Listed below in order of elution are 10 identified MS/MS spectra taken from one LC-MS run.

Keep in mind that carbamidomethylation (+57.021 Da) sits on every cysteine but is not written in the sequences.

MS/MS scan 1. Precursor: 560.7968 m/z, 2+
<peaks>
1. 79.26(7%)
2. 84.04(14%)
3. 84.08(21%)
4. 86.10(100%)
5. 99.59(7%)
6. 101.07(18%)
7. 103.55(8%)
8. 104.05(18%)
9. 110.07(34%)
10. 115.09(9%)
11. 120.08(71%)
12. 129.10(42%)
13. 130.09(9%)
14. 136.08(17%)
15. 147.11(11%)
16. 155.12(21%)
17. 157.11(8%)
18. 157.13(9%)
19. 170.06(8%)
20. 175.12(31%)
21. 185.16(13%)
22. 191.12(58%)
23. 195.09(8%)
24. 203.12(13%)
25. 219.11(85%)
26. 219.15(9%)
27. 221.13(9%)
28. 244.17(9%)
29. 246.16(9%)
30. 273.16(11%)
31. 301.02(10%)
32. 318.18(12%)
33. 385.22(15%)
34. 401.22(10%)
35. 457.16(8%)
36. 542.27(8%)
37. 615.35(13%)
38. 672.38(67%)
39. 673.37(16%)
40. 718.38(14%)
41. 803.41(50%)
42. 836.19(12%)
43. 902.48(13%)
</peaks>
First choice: AFVMGGNVVAR, very high, 99%
Fragment annotation:
Imm-M	104.05
Imm-F	120.08
y1-H2O	157.11
y1	175.12
a2	191.12
b2	219.11
y2	246.16
b3	318.18
y6	615.35
y7	672.38
y8	803.41
y9	902.48

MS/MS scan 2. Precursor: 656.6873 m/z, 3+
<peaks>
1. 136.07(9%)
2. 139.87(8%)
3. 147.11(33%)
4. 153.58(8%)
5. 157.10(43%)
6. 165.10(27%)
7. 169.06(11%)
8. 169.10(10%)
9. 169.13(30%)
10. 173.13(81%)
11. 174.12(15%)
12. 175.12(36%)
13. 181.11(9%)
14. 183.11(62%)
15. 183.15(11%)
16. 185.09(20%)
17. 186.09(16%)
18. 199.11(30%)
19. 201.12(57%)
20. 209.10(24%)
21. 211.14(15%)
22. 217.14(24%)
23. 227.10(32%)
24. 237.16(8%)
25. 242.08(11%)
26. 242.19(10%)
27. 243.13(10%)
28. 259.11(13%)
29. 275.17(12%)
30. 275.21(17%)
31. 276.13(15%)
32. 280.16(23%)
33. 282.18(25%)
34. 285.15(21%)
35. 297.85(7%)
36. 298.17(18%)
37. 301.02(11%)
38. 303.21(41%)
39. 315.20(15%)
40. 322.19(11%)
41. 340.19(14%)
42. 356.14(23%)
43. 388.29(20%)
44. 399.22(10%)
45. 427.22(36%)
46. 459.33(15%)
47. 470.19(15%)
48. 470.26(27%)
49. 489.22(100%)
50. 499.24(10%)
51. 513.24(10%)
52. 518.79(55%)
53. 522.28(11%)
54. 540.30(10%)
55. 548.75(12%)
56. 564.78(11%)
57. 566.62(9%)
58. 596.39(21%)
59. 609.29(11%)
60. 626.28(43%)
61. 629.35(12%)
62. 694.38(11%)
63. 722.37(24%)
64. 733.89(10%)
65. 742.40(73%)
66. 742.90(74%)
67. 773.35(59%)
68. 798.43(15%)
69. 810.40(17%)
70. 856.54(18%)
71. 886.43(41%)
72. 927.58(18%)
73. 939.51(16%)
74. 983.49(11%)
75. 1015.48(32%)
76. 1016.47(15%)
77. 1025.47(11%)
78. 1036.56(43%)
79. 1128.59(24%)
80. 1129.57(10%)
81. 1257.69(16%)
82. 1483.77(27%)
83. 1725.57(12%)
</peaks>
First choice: VTVGQPEENSAFLHALKK, very high, 99%
Fragment annotation:
y1	147.11
a2	173.13
b2-H2O	183.11
b2	201.12
y2	275.21
b3-H2O	282.18
int(VGQ)	285.15
int(LHA)	322.19
int(PEE)	356.14
y3	388.29
y4	459.33
int(PEEN)	470.19
y5	596.39
y11(2+)	629.35
y13-NH3(2+)	733.89
y13(2+)	742.40
y13(2+)+i	742.90
y7	856.54
y8	927.58
y11	1257.69
y13	1483.77
Likely interfering peptide: SPLELFHPGCR/2 at m/z 656.82, with y1 175.12, b2 185.09, b3 298.17, b4 427.22, y4 489.22, b5 540.30, y5 626.28, y6 773.35, y7 886.43, y8 1015.48

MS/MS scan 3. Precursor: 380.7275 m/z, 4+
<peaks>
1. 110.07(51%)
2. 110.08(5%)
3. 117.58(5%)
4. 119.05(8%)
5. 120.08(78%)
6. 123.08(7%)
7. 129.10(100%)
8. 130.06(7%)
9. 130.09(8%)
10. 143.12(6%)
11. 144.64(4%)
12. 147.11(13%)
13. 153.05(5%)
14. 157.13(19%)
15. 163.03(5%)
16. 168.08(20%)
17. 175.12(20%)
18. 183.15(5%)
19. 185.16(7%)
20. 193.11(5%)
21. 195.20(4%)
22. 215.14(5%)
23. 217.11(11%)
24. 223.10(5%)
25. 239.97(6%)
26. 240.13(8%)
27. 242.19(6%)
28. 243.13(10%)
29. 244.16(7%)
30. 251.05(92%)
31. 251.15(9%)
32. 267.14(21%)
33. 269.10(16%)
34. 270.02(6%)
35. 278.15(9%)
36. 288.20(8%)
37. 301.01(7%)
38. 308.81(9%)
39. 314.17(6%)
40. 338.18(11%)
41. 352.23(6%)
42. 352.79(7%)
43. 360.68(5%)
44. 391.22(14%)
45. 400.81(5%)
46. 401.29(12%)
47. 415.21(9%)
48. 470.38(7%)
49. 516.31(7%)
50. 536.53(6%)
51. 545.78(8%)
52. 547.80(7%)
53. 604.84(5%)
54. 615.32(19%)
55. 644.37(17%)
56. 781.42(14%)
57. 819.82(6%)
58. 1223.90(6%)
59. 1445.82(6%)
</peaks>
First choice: ALKLEAIHQDLLR, very high, 99%
Fragment annotation:
Imm-H	110.07
a2	157.13
y1	175.12
y2	288.20
y5-NH3(2+)	314.17
y6(2+)	391.22
y3	401.29
y4	516.31
y9(2+)	547.80
y5	644.37
y6	781.42

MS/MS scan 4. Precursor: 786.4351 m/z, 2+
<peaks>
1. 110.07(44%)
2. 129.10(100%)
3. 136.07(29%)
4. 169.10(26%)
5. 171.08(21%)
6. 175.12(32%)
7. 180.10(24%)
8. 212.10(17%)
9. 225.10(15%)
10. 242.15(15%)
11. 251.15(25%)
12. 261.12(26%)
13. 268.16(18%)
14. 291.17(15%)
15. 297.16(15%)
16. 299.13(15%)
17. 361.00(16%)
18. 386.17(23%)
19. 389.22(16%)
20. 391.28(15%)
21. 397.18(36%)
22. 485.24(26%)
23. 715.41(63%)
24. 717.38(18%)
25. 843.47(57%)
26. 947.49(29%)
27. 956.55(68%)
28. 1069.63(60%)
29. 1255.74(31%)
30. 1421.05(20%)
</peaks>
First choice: STQSVLIQPLTGATR, high, 90%
Fragment annotation:
b2-H2O	171.08
y1	175.12
int(IQ)	242.15
b3-H2O	299.13
b4-H2O	386.17
b5-H2O	485.24
y7	715.41
y8	843.47
y9	956.55
y10	1069.63
y12	1255.74

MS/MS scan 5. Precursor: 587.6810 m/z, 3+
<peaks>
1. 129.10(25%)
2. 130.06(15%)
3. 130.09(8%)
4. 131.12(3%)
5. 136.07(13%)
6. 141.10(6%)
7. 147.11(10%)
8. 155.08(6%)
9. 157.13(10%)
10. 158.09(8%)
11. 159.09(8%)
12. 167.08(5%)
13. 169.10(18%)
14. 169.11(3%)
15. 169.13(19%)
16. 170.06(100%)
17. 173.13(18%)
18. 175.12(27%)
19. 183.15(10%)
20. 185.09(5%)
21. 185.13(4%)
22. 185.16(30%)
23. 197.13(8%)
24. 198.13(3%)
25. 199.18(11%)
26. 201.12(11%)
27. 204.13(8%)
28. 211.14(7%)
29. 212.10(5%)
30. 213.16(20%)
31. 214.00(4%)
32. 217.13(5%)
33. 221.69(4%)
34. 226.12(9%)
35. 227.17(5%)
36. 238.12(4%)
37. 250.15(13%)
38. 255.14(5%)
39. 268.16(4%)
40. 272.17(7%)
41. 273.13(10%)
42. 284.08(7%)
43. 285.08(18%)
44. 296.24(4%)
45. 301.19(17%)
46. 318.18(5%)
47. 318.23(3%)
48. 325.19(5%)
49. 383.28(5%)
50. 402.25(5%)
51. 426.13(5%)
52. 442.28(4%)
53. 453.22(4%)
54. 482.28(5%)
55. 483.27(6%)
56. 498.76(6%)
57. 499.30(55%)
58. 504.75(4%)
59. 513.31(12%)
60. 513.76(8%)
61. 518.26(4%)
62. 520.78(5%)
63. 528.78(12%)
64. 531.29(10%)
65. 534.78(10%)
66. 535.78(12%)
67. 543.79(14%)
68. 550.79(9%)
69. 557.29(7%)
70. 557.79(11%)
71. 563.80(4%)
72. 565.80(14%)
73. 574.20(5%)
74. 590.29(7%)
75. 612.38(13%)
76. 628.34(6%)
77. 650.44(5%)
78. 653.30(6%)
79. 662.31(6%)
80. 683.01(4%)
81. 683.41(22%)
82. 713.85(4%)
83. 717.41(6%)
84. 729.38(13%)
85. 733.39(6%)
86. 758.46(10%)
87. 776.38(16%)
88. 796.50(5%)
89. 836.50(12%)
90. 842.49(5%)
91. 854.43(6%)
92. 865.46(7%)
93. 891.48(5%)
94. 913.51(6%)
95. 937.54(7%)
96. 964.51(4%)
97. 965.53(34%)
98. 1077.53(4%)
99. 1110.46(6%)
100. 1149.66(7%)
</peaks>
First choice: ILRPAVGEEIAIPAGVR, very high, 99%
Fragment annotation:
y1-NH3	158.09
y1	175.12
a2	199.18
int(PAG)	226.12
b2	227.17
y5(2+)	250.15
int(PAVG)	325.19
b3	383.28
y4	402.25
y5-NH3	482.28
b9(2+)	483.27
y5	499.30
y6	612.38
b6	650.44
y7	683.41
y8	796.50
b8	836.50
a9	937.54
b9	965.53
b11	1149.66

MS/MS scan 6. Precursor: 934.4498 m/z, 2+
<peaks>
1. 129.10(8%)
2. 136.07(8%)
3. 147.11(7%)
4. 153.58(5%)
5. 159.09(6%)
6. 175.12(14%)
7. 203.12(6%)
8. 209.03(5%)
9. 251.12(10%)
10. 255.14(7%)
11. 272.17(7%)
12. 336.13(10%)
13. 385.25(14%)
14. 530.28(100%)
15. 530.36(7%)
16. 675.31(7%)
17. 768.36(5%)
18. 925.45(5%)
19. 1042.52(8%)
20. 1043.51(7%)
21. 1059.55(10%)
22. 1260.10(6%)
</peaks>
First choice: FMGLSSADPERYELPR, high, 90%
Fragment annotation:
Imm-Y	136.07
y1	175.12
a2	251.12
y2-NH3	255.14
y2	272.17
b3	336.13
y3	385.25
y8(2+)	530.28
int(PERYE)	675.31
parent-H2O(2+)	925.45
y8-NH3	1042.52
y8	1059.55

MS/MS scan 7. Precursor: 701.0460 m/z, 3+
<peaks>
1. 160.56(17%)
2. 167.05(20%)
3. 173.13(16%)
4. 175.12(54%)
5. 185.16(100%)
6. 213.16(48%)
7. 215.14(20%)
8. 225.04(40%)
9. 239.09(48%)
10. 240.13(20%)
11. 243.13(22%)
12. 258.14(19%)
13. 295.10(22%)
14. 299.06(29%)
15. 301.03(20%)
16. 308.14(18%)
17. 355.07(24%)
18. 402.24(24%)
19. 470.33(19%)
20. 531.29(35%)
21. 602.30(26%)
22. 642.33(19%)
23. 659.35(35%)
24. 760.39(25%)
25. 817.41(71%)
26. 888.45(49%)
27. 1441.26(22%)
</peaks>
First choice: LVLEKPFGTDLASAQELNR, high, 90%
Fragment annotation:
y1	175.12
a2	185.16
b2	213.16
int(LE-CO)	215.14
int(EK-H2O)	240.13
int(LE)	243.13
int(EK)	258.14
y3	402.24
y4	531.29
y5-NH3	642.33
y5	659.35
y7	817.41
y8	888.45

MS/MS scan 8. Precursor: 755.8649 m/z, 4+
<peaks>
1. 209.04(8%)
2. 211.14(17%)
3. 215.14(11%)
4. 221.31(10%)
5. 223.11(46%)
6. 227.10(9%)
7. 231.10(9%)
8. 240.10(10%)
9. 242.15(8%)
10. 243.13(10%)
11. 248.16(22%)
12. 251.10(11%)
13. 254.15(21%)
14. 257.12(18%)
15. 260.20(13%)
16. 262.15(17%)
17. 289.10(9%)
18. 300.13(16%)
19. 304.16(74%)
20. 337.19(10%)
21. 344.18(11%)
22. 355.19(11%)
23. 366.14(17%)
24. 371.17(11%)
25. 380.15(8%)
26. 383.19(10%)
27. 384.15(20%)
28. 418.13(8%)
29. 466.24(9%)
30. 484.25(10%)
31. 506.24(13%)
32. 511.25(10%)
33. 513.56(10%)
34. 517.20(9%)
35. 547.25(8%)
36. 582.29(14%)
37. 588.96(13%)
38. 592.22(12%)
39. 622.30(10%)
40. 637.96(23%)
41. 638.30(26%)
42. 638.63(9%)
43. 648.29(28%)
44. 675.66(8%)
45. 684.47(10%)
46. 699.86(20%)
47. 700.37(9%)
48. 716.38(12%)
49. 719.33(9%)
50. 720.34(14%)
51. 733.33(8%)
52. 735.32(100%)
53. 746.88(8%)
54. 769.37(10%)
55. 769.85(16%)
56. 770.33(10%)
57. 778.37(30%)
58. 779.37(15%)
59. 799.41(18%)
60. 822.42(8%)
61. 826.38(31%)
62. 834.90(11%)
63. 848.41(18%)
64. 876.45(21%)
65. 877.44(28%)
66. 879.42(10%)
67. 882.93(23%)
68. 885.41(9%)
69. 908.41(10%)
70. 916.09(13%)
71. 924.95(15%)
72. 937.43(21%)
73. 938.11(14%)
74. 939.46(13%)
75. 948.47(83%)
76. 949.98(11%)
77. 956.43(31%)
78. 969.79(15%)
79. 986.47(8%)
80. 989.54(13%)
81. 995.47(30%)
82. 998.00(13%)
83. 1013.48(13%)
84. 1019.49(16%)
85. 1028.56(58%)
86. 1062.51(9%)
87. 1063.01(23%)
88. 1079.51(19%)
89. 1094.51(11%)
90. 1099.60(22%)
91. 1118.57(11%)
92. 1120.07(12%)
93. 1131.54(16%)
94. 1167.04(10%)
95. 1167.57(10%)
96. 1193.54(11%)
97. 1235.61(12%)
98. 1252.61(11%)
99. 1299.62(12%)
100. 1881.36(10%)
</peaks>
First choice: TASYETELMVPHRDPITMAVCQEITK, high, 90%
Fragment annotation:
y2	248.16
y10-NH3(2+)	582.29
y6	778.37
y14-H2O(2+)	822.42
y7	877.44
y16-H2O(2+)	939.46
y8	948.47
y17(2+)	998.00
y9-NH3	1062.51
y9	1079.51
y19(2+)	1120.07
b21-NH3(2+)	1193.54
y22(2+)	1299.62
Likely interfering peptide: LPGVEQAHSCFGRPDIIM[Oxidation]FISTQDER/4 at m/z 755.62, with b2 211.14, y2 304.16, y4 547.25, y5 648.29, y6 735.32, y7 848.41, y8 995.47

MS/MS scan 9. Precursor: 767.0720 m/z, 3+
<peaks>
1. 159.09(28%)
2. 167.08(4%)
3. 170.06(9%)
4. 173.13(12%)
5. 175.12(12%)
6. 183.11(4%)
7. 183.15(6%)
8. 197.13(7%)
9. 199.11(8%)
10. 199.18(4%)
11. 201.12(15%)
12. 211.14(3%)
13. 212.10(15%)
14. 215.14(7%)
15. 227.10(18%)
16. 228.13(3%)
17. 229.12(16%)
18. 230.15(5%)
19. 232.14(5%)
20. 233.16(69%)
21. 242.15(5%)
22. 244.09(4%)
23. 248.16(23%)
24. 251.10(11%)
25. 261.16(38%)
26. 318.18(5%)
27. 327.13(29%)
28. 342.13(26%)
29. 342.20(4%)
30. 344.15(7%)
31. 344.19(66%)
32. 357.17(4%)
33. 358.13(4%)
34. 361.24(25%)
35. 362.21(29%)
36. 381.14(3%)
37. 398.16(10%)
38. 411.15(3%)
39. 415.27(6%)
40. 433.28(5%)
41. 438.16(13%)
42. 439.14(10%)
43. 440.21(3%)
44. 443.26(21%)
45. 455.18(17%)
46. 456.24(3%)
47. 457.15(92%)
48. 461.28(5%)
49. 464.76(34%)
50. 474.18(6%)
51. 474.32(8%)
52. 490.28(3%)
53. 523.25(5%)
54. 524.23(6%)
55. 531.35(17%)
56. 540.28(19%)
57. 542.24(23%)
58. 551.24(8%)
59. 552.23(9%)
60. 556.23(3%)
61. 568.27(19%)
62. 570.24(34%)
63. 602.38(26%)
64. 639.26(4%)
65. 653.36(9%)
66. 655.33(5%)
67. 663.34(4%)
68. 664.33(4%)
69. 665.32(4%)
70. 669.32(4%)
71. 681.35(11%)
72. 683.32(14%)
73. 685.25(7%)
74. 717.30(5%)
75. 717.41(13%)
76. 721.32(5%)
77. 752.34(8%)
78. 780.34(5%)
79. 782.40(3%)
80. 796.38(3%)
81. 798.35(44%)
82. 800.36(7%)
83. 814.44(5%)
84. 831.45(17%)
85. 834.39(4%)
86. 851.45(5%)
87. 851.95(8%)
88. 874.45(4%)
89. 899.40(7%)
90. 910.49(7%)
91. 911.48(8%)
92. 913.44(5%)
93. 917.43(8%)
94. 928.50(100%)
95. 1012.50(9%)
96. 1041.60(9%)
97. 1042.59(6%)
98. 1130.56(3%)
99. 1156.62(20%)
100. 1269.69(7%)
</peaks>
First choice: FITVPEDDIIDLPNDAGILTK, very high, 98%
Fragment annotation:
int(TV-CO)	173.13
int(TV-H2O)	183.11
int(LP-CO)	183.15
int(VP)	197.13
int(PE-CO)	199.11
int(TV)	201.12
int(LP)	211.14
int(PN)	212.10
int(IT)	215.14
int(PE)	227.10
int(DI)	229.12
y2-H2O	230.15
a2	233.16
int(AGI)	242.15
int(DAG)	244.09
y2	248.16
b2	261.16
int(PND)	327.13
int(PED)	342.13
int(DII)	342.20
int(DDI)	344.15
b3-H2O	344.19
int(DAGI)	357.17
int(NDAG)	358.13
y3	361.24
b3	362.21
int(PNDA)	398.16
a4	433.28
int(DLPN)	440.21
b4-H2O	443.26
int(PNDAG)	455.18
y9-NH3(2+)	456.24
int(PEDD)	457.15
b4	461.28
y9(2+)	464.76
y4	474.32
y5	531.35
int(PNDAGI)	568.27
int(PEDDI)	570.24
y6	602.38
int(PEDDII)	683.32
y7	717.41
y8	831.45
b8-H2O	899.40
y9-H2O	910.49
y9-NH3	911.48
b8	917.43
y9	928.50
b9-H2O	1012.50
y10	1041.60
y11	1156.62
y12	1269.69

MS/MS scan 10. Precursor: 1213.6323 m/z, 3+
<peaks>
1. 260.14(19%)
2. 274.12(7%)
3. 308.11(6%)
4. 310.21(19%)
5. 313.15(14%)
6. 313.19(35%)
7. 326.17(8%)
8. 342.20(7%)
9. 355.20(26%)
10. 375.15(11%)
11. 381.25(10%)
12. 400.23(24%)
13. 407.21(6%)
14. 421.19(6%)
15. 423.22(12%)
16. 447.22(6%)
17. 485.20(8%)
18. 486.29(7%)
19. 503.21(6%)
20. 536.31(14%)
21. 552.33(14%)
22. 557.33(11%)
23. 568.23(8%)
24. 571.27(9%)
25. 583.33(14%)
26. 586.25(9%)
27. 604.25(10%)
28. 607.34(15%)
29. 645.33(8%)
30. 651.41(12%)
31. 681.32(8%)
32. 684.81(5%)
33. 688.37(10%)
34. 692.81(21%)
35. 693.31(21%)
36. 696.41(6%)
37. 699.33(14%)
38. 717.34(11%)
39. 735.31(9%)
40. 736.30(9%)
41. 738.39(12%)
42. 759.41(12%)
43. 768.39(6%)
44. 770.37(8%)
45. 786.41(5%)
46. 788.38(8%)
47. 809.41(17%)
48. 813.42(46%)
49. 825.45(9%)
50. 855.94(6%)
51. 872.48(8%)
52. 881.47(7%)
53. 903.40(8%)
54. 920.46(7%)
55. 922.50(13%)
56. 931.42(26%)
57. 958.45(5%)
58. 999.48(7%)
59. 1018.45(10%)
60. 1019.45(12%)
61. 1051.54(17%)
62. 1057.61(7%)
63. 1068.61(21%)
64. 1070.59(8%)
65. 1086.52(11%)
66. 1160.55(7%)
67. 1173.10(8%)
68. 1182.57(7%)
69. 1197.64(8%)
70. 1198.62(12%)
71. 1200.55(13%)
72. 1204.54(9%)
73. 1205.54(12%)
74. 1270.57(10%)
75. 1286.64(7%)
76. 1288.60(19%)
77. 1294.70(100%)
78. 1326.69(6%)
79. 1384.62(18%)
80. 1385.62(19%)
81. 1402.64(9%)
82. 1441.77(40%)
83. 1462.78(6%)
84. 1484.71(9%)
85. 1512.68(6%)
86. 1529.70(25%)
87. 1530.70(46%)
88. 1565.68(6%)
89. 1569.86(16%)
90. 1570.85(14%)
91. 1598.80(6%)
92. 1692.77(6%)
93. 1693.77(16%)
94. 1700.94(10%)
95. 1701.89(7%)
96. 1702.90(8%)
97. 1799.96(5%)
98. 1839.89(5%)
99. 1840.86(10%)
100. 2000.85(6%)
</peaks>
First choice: GATTGDTLADEKQPVLLEVMKFPEPVIAMAIEPK, very high, 99%
Fragment annotation:
int(AMA)	274.12
int(PVL)	310.21
b4-H2O	313.15
int(EPV)	326.17
int(LEV)	342.20
y3-H2O	355.20
int(TTGD)	375.15
int(PVIA)	381.25
int(MKF)	407.21
int(PEPV)	423.22
b6-H2O	485.20
y4	486.29
b6	503.21
int(PEPVI)	536.31
int(PVLLE)	552.33
y5	557.33
int(PVIAMA)	583.33
b7-H2O	586.25
b7	604.25
int(PEPVIA)	607.34
int(PVLLEV)	651.41
b14-NH3(2+)	684.81
y6	688.37
b8-H2O	699.33
b8	717.34
y7	759.41
b9-H2O	770.37
b9	788.38
b17(2+)	855.94
y8	872.48
b10	903.40
b18(2+)	920.46
y10	1068.61
b12	1160.55
b22(2+)	1173.10
y11	1197.64
b13-H2O	1270.57
b13	1288.60
y12	1294.70
y13	1441.77
b15	1484.71
y14	1569.86
y15	1700.94
y16	1799.96
Likely interfering peptide: NVVLCFYPLDWSPVCQGENK/2 at m/z 1213.06, with b3 313.19, y4 447.22, y6 735.31, y8 931.42, y10 1204.54, y13 1529.70

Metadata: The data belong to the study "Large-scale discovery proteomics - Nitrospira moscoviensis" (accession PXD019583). Species: Nitrospira moscoviensis. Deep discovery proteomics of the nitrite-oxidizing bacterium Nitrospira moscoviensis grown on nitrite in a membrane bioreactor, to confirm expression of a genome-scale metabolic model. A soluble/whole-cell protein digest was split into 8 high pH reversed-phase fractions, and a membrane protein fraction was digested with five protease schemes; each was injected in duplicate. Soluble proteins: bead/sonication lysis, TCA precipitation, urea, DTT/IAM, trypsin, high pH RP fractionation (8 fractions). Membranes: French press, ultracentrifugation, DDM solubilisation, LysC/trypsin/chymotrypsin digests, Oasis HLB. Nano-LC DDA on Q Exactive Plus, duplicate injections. The protease here was trypsin.